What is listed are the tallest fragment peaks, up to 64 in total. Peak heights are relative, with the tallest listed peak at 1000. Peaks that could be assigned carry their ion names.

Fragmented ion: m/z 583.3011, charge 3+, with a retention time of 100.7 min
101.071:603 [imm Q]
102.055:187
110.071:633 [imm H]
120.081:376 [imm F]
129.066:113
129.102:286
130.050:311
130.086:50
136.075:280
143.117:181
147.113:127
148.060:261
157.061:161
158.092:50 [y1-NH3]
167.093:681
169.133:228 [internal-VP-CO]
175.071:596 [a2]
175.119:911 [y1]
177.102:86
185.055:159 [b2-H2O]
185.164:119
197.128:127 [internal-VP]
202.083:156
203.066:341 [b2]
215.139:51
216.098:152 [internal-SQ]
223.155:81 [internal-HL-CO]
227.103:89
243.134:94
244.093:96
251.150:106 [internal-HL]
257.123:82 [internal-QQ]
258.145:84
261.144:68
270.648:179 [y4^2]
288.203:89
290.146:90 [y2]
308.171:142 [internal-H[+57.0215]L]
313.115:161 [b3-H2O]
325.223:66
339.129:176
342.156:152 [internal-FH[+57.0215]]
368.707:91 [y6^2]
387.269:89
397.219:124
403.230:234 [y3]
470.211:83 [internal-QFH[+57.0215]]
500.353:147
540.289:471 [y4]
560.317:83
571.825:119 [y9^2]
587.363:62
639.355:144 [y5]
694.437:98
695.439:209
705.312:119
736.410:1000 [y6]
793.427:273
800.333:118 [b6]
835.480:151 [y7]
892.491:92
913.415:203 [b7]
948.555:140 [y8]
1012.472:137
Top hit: DSQQFH[+57.0215]LVPVHLDR
Chance of being right: 90%
Modified residues: carbamidomethylation on H6
Precursor mass error: +0.7 ppm
Bond coverage: 10 of 13
From protein: Ribonuclease 7 (RNASE7, Q9H1E1)
Observed mass: 1746.881 Da
Order taken from the database: D1-S2, Q3-F5

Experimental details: Organism(s): Homo sapiens. Conditions of this sample: material: skin stratum corneum (tape strip); clinical group: normal skin. Enzymatic digestion was performed using trypsin. Measured on Q Exactive (HCD).